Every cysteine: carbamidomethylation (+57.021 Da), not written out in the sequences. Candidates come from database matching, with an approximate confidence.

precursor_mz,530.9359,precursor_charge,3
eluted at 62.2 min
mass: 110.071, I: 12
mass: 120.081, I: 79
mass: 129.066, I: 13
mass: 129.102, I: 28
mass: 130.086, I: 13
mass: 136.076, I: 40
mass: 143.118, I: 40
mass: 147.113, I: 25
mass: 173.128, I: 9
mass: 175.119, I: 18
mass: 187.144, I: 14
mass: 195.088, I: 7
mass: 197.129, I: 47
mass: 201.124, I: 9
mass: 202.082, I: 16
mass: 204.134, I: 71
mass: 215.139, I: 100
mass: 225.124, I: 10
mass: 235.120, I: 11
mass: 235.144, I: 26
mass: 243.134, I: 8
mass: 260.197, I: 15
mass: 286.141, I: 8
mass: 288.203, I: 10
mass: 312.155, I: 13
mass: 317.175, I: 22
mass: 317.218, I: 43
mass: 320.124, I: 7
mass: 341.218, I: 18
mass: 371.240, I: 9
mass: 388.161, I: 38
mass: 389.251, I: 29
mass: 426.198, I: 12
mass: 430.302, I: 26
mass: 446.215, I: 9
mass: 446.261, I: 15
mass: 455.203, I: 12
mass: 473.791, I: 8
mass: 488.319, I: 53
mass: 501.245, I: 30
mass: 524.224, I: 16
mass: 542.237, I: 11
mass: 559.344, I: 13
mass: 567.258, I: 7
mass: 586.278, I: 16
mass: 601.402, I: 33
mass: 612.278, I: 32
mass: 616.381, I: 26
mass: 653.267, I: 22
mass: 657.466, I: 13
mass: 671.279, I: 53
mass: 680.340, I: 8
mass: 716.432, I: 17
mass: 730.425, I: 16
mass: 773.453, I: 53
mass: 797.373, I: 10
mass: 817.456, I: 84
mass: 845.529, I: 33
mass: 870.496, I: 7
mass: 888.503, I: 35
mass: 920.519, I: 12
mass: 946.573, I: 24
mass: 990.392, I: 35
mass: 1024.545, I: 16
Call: HGPYSEFGDLVTLR
Est. probability: 99%
Measured neutral mass: 1589.786 Da
Order taken from the database: H1-G2, P3-Y4
Peak labels: Imm-H (110.071), Imm-F (120.081), Imm-Y (136.076), y1 (175.119), b2 (195.088), GDL internal (286.141), y2 (288.203), FGD internal (320.124), y3-H2O (371.240), y3 (389.251), b4 (455.203), y4 (488.319), b5-H2O (524.224), b5 (542.237), y5 (601.402), b6-H2O (653.267), b6 (671.279), y6 (716.432), y7 (773.453), y8 (920.519), b9 (990.392)

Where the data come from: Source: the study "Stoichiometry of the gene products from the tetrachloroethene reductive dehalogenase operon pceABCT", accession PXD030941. Enzyme used for proteolysis: trypsin. Instrument = Orbitrap Exploris 480.